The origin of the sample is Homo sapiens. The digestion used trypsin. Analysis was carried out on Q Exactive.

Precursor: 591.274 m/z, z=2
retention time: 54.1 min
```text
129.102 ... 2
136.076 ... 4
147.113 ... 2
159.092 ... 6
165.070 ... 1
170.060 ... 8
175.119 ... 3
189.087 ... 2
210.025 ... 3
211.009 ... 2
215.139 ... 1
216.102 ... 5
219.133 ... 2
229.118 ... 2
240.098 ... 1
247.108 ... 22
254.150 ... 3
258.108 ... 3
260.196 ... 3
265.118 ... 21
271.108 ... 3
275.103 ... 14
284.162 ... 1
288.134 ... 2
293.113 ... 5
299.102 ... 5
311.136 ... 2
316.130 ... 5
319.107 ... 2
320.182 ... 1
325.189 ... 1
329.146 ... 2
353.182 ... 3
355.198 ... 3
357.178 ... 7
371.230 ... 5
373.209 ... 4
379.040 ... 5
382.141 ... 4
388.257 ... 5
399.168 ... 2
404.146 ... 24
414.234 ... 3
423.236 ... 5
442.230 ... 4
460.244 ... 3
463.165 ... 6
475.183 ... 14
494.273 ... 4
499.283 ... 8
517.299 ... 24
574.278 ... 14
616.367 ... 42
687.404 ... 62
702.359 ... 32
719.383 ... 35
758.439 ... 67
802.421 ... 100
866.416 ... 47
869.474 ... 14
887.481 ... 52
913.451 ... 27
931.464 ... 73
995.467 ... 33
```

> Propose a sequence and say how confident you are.
WEM(+15.99)QPATFR [0.99]

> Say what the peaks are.
159.092 (imm W), 175.119 (y1), 288.134 (a2), 316.130 (b2), 399.168 (b3-CH4SO), 423.236 (y3), 463.165 (b3), 494.273 (y4), 702.359 (y6-NH3), 719.383 (y6), 802.421 (y7-CH4SO), 866.416 (y7), 931.464 (y8-CH4SO), 995.467 (y8)

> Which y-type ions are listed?
y1, y3, y4, y6, y7 and y8.

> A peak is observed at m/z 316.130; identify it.
m/z 316.130 corresponds to b2, i.e. the first 2 residues (WE), charge 1+.